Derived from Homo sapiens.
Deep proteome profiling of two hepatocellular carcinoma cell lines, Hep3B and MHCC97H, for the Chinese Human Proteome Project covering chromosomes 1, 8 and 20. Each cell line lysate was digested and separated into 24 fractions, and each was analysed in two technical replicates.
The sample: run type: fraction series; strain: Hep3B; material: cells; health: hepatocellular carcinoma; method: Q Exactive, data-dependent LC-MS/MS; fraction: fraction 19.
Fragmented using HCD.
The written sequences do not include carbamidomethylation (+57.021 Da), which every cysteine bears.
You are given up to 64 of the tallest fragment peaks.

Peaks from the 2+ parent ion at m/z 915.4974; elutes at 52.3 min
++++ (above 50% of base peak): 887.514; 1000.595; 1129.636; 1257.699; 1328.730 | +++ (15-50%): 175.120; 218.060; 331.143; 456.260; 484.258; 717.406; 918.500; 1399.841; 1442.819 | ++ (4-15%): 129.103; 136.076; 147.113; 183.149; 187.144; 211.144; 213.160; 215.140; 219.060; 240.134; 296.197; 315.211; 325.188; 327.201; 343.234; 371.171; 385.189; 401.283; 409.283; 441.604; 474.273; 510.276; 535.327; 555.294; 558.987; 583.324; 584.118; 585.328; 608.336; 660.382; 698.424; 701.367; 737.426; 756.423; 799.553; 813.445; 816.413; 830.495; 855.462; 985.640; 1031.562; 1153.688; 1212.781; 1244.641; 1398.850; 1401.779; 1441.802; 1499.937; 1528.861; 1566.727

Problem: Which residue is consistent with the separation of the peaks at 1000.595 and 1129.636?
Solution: Difference 129.041, in line with glutamate (E) (residue mass 129.043).

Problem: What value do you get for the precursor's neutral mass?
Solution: First m/z − 1.00728, then × 2: 1828.980 Da.

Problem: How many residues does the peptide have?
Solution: Its length is 17 residues.

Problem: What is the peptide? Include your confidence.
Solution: FGPSLAQELGLGCVLIR [0.99]

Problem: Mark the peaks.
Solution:
y12: 1328.730
y11: 1257.699
y8: 887.514
y9: 1000.595
y10: 1129.636
GC internal: 218.060
y6: 717.406
b5-H2O: 484.258
y1: 175.120
LGC internal: 331.143
y14: 1528.861
b6-H2O: 555.294
y13: 1441.802
y7: 830.495
y3: 401.283
y15++: 813.445
VL internal: 213.160
y5: 660.382
b7: 701.367
b4-H2O: 371.171
y14-NH3++: 756.423

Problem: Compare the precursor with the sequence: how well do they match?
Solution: That is an error of -3.7 ppm, since the calculated m/z is 915.5007.

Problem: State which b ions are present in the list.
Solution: b7.

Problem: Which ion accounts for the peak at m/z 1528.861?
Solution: m/z 1528.861 is identified as y14, representing the last 14 residues (SLAQELGLGCVLIR), charge 1+.

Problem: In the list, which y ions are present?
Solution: y1, y3, y5, y6, y7, y8, y9, y10, y11, y12, y13, y14 and y15.